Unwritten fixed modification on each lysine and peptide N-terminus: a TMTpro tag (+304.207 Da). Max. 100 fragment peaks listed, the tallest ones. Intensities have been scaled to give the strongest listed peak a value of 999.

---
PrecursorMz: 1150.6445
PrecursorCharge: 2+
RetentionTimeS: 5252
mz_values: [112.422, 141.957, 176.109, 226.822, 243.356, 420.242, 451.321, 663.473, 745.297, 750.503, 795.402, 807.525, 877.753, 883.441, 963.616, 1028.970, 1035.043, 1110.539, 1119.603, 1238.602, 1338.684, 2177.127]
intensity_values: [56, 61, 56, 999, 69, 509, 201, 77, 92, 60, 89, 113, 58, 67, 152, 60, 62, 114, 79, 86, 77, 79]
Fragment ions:
mz,ion
451.321,y(1) +K
663.473,y(3) +LV
750.503,y(4) +S
807.525,y(5) +G
963.616,y(7) +GV
420.242,b(1) +D
795.402,b(4) +PFM
1110.539,b(7) +SID
1238.602,b(8) +Q
Peptide: DPFMSIDQVGVGSLVK [high]
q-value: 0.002 | Protein's organism: Bdellovibrio bacteriovorus

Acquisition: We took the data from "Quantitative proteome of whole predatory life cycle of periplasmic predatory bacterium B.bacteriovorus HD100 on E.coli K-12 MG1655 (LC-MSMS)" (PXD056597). Sample origin: Bdellovibrio bacteriovorus HD100. Experimental condition: strain: HD100 and K-12 MG1655; material: cell pellet; genotype: wild type; medium: Ca/HEPES buffer. Protease for the digest: trypsin. The instrument in this experiment was Orbitrap Fusion Lumos.